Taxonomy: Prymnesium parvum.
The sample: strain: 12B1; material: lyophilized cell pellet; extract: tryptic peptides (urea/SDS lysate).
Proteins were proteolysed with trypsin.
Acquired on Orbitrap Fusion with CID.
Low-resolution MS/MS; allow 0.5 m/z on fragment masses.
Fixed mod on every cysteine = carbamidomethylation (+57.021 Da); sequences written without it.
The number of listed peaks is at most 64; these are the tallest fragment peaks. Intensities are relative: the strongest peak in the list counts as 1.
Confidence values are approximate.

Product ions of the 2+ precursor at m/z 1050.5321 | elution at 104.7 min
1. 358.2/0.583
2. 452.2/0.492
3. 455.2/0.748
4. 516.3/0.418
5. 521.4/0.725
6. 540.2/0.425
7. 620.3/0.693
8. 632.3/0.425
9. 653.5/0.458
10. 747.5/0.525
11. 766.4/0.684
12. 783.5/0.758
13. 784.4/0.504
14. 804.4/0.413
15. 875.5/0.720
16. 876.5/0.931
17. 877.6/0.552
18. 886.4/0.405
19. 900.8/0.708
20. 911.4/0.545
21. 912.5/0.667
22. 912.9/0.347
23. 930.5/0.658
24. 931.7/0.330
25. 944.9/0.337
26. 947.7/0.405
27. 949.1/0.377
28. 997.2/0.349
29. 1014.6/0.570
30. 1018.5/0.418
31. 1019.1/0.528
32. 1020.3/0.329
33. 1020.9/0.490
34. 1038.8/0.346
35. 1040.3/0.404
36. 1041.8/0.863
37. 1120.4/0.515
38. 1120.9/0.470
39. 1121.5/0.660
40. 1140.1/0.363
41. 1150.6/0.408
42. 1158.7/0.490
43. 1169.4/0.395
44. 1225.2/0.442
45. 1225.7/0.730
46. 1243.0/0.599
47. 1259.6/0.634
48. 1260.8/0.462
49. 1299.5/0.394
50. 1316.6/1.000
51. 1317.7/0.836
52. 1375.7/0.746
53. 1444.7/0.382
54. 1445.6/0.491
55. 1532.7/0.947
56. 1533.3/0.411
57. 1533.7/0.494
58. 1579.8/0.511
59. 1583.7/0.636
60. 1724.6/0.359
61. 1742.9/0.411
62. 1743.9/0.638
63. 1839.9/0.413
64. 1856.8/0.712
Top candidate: LVELLSEGTNNFYVYNPK
Posterior probability: 99%
PTMs: none
Calculated mass: 2099.0575 Da
Intensity explained: 34%
Backbone bonds with an ion: 12 of 17
Source protein: Isochorismatase-like domain-containing protein (AB1Y20_019967, A0AB34JTU9)
Species: Prymnesium parvum
Residues the ladder does not order: L1-L4, P17-K18
Marked peaks: y3 (358.2) | b4 (455.2) | y4 (521.4) | y5 (620.3) | y6 (783.5) | y7-H2O (912.5) | y7 (930.5) | y7 iso1 (931.7) | parent-H2O^2 (1041.8) | y9 (1158.7) | y10 (1259.6) | y10 iso1 (1260.8) | y11 (1316.6) | y12 (1445.6) | y13 (1532.7) | b14 (1579.8) | b15 (1742.9) | b16 (1856.8)